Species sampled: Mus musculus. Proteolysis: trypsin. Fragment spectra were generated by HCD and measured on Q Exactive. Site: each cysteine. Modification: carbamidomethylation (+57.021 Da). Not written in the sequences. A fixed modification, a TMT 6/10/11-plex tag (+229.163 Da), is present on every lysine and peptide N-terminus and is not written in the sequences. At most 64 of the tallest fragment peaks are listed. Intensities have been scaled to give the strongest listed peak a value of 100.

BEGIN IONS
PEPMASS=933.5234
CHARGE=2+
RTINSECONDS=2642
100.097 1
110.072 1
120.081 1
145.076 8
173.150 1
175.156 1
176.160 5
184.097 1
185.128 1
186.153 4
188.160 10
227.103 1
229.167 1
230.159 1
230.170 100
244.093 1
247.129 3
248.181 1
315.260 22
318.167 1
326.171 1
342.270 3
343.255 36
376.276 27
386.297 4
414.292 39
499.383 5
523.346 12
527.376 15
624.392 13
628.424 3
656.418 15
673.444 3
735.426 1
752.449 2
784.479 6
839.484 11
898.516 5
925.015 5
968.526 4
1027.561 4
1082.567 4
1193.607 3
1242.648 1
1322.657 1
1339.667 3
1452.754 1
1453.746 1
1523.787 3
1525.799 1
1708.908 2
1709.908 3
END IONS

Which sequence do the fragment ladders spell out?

With a charge of 2+, the precursor at m/z 933.5234 amounts to 1865.032 Da as a neutral molecule.

y ions, from the C-terminus, starting at water plus a proton (19.018):
y1 376.276: +357.258 = K(+229.16)
y2 523.346: +147.070 = F
y3 624.392: +101.046 = T
y4 752.449: +128.057 = Q
y5 839.484: +87.035 = S
y6 968.526: +129.042 = E
y7 1082.567: +114.041 = N
y9 1339.667: +257.100 = a gap that fits A + W, or C(+57.02) + P, or E + Q (order open)
y10 1452.754: +113.087 = L/I
y11 1523.787: +71.033 = A
Step from the last y ion to MH+: 342.25 = L/I with the terminal +229.16

In the b series, reading runs from the N-terminus and begins at a proton (1.007):
b1 343.255: +342.248 = L/I with the terminal +229.16
b2 414.292: +71.037 = A
b3 527.376: +113.084 = L/I
b4 656.418: +129.042 = E
b5 784.479: +128.061 = Q
b6 898.516: +114.037 = N
b7 1027.561: +129.045 = E
b9 1242.648: +215.087 = a gap that fits N + T, or Q + S (order open)
Delta (MH+ - H2O - last b): 605.38 = a stretch of undetermined residues

Matched peptide: IALEQNESQTFK. Calculated mass: 1865.030 Da. Note that the steps do not separate L from I.

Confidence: confident, 99%
Fragment matches: 120.081 -> F immonium; 185.128 -> int AL; 230.170 -> intact tag; 244.093 -> int NE; 315.260 -> a1; 343.255 -> b1; 376.276 -> y1; 386.297 -> a2; 414.292 -> b2; 499.383 -> a3; 523.346 -> y2; 527.376 -> b3; 624.392 -> y3; 628.424 -> a4; 656.418 -> b4; 735.426 -> y4-NH3; 752.449 -> y4; 784.479 -> b5; 839.484 -> y5; 898.516 -> b6; 925.015 -> p-NH3 2+; 968.526 -> y6; 1027.561 -> b7; 1082.567 -> y7; 1193.607 -> y8-NH3; 1242.648 -> b9; 1322.657 -> y9-NH3; 1339.667 -> y9; 1452.754 -> y10; 1453.746 -> y10 isotope; 1523.787 -> y11